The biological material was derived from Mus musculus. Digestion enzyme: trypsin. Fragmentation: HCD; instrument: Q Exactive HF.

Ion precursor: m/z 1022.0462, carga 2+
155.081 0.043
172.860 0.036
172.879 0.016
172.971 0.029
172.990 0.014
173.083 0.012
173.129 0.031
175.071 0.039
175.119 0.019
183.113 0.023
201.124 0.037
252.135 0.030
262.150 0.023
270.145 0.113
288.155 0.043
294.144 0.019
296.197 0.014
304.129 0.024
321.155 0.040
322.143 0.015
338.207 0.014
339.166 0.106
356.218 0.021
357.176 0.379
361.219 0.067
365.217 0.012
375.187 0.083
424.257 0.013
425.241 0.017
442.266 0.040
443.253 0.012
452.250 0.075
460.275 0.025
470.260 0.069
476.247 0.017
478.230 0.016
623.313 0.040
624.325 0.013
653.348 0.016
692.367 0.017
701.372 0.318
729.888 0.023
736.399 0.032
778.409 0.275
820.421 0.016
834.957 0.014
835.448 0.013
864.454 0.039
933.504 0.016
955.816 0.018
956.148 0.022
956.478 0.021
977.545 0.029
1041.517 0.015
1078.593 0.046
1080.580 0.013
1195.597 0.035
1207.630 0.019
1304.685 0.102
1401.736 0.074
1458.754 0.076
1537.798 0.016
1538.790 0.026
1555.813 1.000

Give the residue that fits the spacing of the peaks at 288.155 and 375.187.
Here the gap is 87.032, a match for serine (S) with its residue mass of 87.032.

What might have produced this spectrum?
SSISIPGPPETLQIFDVSR
P(correct): 0.99

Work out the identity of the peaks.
{"155.081": "int(PG)", "173.129": "int(SI-CO)", "175.071": "b(2)", "175.119": "y(1)", "183.113": "int(SI-H2O)", "201.124": "int(SI)", "252.135": "int(PGP)", "262.150": "y(2)", "270.145": "b(3)-H2O", "288.155": "b(3)", "357.176": "b(4)-H2O", "361.219": "y(3)", "365.217": "int(IPGP)", "375.187": "b(4)", "470.260": "b(5)-H2O", "476.247": "y(4)", "478.230": "int(PGPPE)", "623.313": "y(5)", "692.367": "y(12)-H2O^2+", "701.372": "y(12)^2+", "729.888": "y(13)^2+", "736.399": "y(6)", "778.409": "y(14)^2+", "834.957": "y(15)^2+", "864.454": "y(7)", "977.545": "y(8)", "1078.593": "y(9)", "1207.630": "y(10)", "1304.685": "y(11)", "1401.736": "y(12)", "1458.754": "y(13)", "1537.798": "y(14)-H2O", "1538.790": "y(14)-NH3", "1555.813": "y(14)"}

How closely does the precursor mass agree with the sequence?
Theoretical m/z = 1022.0415, thus error = +4.6 ppm.

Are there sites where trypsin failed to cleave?
None.

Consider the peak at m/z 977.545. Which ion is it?
The m/z 977.545 peak is y(8), meaning the last 8 residues (LQIFDVSR), charge 1+.

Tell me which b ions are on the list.
b2, b3 and b4.